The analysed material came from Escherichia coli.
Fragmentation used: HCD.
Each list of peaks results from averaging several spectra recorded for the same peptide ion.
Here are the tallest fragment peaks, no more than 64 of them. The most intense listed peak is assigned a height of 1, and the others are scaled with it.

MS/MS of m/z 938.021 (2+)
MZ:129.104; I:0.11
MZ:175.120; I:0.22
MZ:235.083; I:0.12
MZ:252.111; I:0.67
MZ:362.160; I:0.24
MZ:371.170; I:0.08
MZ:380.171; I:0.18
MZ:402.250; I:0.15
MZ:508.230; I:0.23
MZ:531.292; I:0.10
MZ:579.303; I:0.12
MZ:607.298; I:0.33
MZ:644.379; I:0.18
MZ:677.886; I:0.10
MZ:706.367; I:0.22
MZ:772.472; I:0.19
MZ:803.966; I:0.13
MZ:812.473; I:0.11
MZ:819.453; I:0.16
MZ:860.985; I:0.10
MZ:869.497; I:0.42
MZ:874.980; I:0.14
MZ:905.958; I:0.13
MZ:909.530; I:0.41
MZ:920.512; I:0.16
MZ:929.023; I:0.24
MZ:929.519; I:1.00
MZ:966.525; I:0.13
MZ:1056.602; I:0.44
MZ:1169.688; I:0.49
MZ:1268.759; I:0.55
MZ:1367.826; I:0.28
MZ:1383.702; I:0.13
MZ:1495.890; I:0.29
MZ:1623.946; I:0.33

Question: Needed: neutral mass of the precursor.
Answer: The m/z less the proton mass (1.00728), all multiplied by 2, is 1874.027 Da.

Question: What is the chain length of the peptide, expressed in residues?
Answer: 15 residues.

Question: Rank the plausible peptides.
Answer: HNQQVVLFHKLENLR
Assignment confidence: 0.99
Next best: nothing close

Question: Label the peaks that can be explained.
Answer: 175.120 y1, 235.083 b2-NH3, 252.111 b2, 362.160 b3-H2O, 371.170 NQQ internal, 380.171 b3, 402.250 y3, 508.230 b4, 531.292 y4, 579.303 a5, 607.298 b5, 644.379 y5, 706.367 b6, 772.472 y6, 803.966 y13-NH3++, 812.473 y13++, 819.453 b7, 860.985 y14-NH3++, 869.497 y14++, 909.530 y7, 929.023 parent-H2O++, 929.519 parent-NH3++, 966.525 b8, 1056.602 y8, 1169.688 y9, 1268.759 y10, 1367.826 y11, 1495.890 y12, 1623.946 y13

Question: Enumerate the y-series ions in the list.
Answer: y1, y3, y4, y5, y6, y7, y8, y9, y10, y11, y12, y13 and y14.

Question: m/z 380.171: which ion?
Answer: m/z 380.171 is b3: the first 3 residues (HNQ), charge 1+.